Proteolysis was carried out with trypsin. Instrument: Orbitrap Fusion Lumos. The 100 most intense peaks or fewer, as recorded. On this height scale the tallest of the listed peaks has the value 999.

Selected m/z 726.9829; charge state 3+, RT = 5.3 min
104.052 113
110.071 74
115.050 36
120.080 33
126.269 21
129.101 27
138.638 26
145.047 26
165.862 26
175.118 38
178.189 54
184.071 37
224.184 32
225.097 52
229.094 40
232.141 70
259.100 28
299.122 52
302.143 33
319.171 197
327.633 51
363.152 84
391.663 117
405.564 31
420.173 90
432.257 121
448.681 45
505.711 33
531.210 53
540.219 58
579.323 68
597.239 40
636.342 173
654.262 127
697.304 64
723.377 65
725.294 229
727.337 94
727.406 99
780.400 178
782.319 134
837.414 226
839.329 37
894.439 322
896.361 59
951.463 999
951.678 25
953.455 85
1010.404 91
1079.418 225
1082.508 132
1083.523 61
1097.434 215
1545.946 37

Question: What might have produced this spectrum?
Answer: HSSGGGGGGAGGGGGSMGGGGSGFISGR [99%]

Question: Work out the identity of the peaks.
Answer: imm(M) = 104.05; imm(H) = 110.07; internal GG = 115.05; imm(F) = 120.08; y1 = 175.12; b2 = 225.10; internal GGGG = 229.09; y2 = 232.14; b8²⁺ = 299.12; y3-NH3 = 302.14; y3 = 319.17; b9²⁺ = 327.63; b10²⁺ = 363.15; b11²⁺ = 391.66; b12²⁺ = 420.17; y4 = 432.26; b13²⁺ = 448.68; b15²⁺ = 505.71; b7 = 540.22; y5 = 579.32; b8 = 597.24; y6 = 636.34; b9 = 654.26; a10 = 697.30; y7 = 723.38; b10 = 725.29; y8 = 780.40; b11 = 782.32; y9 = 837.41; b12 = 839.33; y10 = 894.44; b13 = 896.36; y11 = 951.46; b15 = 1010.40; b16-H2O = 1079.42; y12 = 1082.51; b16 = 1097.43

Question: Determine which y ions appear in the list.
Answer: y1, y2, y3, y4, y5, y6, y7, y8, y9, y10, y11 and y12.

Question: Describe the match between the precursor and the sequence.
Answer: The calculated m/z is 726.9825, so the error is +0.5 ppm.

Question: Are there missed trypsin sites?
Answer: Missed cleavages: none.

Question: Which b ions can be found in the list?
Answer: b2, b7, b8, b9, b10, b11, b12, b13, b15 and b16.